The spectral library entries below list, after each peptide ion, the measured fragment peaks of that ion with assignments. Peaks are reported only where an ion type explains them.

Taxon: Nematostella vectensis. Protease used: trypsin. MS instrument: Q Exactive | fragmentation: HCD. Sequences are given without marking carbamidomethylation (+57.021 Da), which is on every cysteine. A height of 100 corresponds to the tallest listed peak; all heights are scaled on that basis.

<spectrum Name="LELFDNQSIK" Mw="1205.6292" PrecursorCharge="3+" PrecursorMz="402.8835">
<mzs>84.045 84.081 86.097 87.056 88.040 120.081 129.102 130.086 147.113 215.139 243.134 260.196 347.229 356.218 376.188 458.261</mzs>
<intensities>10 24 100 12 19 59 25 24 40 32 63 9 14 19 6 6</intensities>
<assignment>"imm E-H2O" "imm K-NH3" "imm L/I" "imm N" "imm D" "imm F" "y1-H2O" "y1-NH3" "y1" "a2" "b2" "y2" "y3" "b3" "internal LFD" "y4-NH3"</assignment>
</spectrum>
Confidence in the match: firm, 99%

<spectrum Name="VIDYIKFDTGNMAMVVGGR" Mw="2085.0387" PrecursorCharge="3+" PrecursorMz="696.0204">
<mzs>175.119 185.165 213.160 289.162 328.187 388.230 487.300 618.339 689.377 993.991 994.492 1092.519 1266.646</mzs>
<intensities>31 78 35 36 24 67 66 100 82 21 29 20 26</intensities>
<assignment>"y1" "a2" "b2" "y3" "b3" "y4" "y5" "y6" "y7" "y18++" "y18++ isotope" "y11" "b11"</assignment>
</spectrum>
Confidence in the match: firm, 99%

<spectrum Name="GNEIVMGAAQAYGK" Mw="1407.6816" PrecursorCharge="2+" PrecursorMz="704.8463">
<mzs>129.102 147.113 155.045 172.072 186.124 204.134 213.159 284.087 301.114 367.196 397.173 414.197 438.235 637.331 765.387 896.428 995.493</mzs>
<intensities>58 12 16 62 50 20 15 34 100 20 17 22 20 22 72 66 66</intensities>
<assignment>"y1-H2O" "y1" "b2-NH3" "b2" "y2-H2O" "y2" "internal IV" "b3-NH3" "b3" "y3" "b4-NH3" "b4" "y4" "y6" "y8" "y9" "y10"</assignment>
</spectrum>
Confidence in the match: firm, 99%

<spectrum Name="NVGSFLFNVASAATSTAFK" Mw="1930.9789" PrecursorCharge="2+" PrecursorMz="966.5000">
<mzs>147.113 186.124 214.119 271.141 340.162 358.169 466.266 487.229 488.214 553.301 601.304 618.322 654.341 725.379 748.375 796.415 883.444 954.487 1053.560 1167.598 1314.669 1427.756 1574.816 1718.872</mzs>
<intensities>17 59 45 12 22 7 12 20 7 11 24 15 23 28 15 12 35 100 26 50 70 30 12 14</intensities>
<assignment>"y1" "a2" "b2" "b3" "b4-H2O" "b4" "y4" "b5-H2O" "b5-NH3" "y5" "b6-NH3" "b6" "y6" "y7" "b7-NH3" "y8" "y9" "y10" "y11" "y12" "y13" "y14" "y15" "y17"</assignment>
</spectrum>
Confidence in the match: firm, 99%

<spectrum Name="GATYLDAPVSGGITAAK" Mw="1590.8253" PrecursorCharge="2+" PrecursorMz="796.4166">
<mzs>129.102 136.076 147.113 173.092 212.103 230.113 237.122 247.108 249.160 265.118 277.155 289.186 365.182 375.166 390.236 392.181 393.177 478.266 488.253 506.261 603.278 617.365 674.312 692.325 704.393 900.513 971.551 1086.578 1199.660</mzs>
<intensities>14 34 8 9 22 30 11 6 15 10 8 6 10 24 17 9 11 7 9 6 9 8 8 6 20 100 31 55 21</intensities>
<assignment>"y1-H2O" "imm Y" "y1" "internal AT" "b3-H2O" "b3" "internal TY-CO" "internal TY-H2O" "internal YL-CO" "internal TY" "internal YL" "y3" "a4" "b4-H2O" "y4" "internal YLD" "b4" "a5" "b5-H2O" "b5" "b6-H2O" "y7" "b7-H2O" "b7" "y8" "y10" "y11" "y12" "y13"</assignment>
</spectrum>
Confidence in the match: firm, 99%

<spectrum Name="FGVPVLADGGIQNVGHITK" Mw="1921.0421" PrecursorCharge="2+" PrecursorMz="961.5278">
<mzs>169.133 197.128 205.097 214.155 242.150 248.160 310.212 361.245 381.251 401.219 496.278 498.303 500.287 555.324 613.374 711.886 768.440 800.942 809.948 879.470 896.496 1066.604 1123.621 1238.650 1309.687 1422.768 1618.898 1619.891</mzs>
<intensities>39 52 14 17 10 14 25 9 12 14 23 9 10 24 9 19 12 12 100 8 13 7 31 40 53 28 11 14</intensities>
<assignment>"internal VP-CO" "internal VP" "b2" "internal IQ-CO" "internal IQ" "y2" "internal PVL" "y3" "internal PVLA" "b4" "internal PVLAD" "y4" "b5" "y5" "b6" "y14++" "y7" "y16-H2O++" "y16++" "y8-NH3" "y8" "y10" "y11" "y12" "y13" "y14" "y16" "y16 isotope"</assignment>
</spectrum>
Confidence in the match: firm, 99%